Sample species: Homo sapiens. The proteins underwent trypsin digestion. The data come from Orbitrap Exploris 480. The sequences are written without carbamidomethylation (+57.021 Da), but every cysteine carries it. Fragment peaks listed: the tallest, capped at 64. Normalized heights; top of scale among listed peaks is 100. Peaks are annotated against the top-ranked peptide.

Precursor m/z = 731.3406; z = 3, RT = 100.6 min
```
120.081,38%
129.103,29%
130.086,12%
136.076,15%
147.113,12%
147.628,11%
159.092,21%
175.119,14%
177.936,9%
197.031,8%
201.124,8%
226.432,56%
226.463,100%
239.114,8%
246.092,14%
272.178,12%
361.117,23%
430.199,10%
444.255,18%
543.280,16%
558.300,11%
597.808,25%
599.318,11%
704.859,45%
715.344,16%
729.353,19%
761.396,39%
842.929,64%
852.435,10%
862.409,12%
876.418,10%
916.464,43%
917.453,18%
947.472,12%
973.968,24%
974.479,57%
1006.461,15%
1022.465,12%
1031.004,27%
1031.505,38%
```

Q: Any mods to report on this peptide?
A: None to report.

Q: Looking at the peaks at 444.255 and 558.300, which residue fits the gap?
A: Observed difference: 114.045. Matching residue: asparagine (N). Residue mass: 114.043.

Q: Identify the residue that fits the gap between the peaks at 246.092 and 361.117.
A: That is a gap of 115.025, so it matches aspartate (D) (residue mass 115.027).

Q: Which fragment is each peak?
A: y1 +R = 175.119, y4 +PAT = 444.255, y5 +N = 558.300, y7 +FF = 852.435, y10²⁺ +RDA = 597.808, y12²⁺ +VD = 704.859, y13²⁺ +I = 761.396, y14²⁺ +Y = 842.929, y15²⁺ +F = 916.464, y16²⁺ +D = 973.968, y17²⁺ +N = 1031.004, b2 +MN = 246.092, b3 +D = 361.117, y17-NH3²⁺ = 1022.465, Imm-F = 120.081, Imm-Y = 136.076, y17²⁺ 13C = 1031.505

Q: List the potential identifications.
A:
1. MNDFYIVDRDAFFNPATR [0.90]

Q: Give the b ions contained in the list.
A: b2 and b3.